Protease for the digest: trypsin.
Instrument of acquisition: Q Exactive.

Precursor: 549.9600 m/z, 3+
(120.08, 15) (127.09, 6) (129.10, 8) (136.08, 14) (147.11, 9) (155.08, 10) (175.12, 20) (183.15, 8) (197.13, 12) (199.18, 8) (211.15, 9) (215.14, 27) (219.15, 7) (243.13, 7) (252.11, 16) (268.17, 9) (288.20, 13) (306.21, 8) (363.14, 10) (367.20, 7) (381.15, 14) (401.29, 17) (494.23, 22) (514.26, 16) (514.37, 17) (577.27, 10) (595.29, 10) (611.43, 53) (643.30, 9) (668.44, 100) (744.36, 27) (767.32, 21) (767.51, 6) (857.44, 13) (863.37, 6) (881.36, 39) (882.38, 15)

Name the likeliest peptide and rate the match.
HNELTGDNVGPLILR
Conf.: probable

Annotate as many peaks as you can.
175.12 = y1, 288.20 = y2, 401.29 = y3, 514.37 = y4, 611.43 = y5, 306.21 = y5^2, 668.44 = y6, 767.51 = y7, 252.11 = b2, 381.15 = b3, 494.23 = b4, 595.29 = b5, 767.32 = b7, 881.36 = b8, 363.14 = b3-H2O, 577.27 = b5-H2O, 863.37 = b8-H2O, 127.09 = internal GP-CO, 155.08 = internal GP, 183.15 = internal PL-CO, 197.13 = internal LT-H2O, 211.15 = internal PL, 215.14 = internal LT, 268.17 = internal GPL
Probably mixed in: ELLTEFGYK [z=2] - 147.11 = y1, 243.13 = b2, 367.20 = y3, 514.26 = y4, 643.30 = y5, 744.36 = y6, 857.44 = y7